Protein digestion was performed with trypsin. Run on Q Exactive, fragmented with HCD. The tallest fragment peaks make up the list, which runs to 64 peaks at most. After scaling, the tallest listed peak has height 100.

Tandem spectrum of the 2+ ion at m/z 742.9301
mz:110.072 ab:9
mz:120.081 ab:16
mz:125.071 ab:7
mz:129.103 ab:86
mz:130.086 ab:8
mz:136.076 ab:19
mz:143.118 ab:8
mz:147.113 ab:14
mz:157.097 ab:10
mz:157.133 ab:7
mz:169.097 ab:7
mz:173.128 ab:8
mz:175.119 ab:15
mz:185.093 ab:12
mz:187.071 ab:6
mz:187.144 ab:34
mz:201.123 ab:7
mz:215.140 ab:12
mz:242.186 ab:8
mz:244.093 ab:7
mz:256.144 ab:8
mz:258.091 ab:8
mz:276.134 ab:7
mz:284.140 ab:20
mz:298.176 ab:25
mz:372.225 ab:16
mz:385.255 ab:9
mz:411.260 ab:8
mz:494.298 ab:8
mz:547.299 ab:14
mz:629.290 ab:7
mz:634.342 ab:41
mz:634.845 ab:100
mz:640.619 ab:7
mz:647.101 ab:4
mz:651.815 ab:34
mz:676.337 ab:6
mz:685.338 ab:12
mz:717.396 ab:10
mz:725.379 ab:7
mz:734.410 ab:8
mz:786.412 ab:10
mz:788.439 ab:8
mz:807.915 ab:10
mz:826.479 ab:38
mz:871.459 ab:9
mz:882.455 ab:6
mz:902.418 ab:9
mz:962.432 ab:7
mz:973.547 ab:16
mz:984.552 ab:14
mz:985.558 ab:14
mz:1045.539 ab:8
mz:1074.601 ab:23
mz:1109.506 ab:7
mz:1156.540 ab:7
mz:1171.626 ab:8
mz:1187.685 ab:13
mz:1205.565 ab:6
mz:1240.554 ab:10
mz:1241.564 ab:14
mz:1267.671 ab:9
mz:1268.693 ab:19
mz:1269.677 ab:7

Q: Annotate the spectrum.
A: 120.081 [immonium F]; 157.097 [a(2)]; 175.119 [y(1)]; 185.093 [b(2)]; 298.176 [b(3)]; 385.255 [y(3)]; 411.260 [b(4)]; 494.298 [b(5)-H2O]; 734.410 [precursor-NH3^2+]; 826.479 [y(7)]; 973.547 [y(8)]; 1074.601 [y(9)]; 1187.685 [y(10)]

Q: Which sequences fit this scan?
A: SPLLTFPSKEPLR
Match confidence: firm, 99%
Probably co-isolated: TIPWLEDRVPQK, 2+, precursor 741.41. Ions: 147.113 [y(1)]; 215.140 [b(2)]; 372.225 [y(3)]; 871.459 [y(7)]; 984.552 [y(8)]; 1267.671 [y(10)]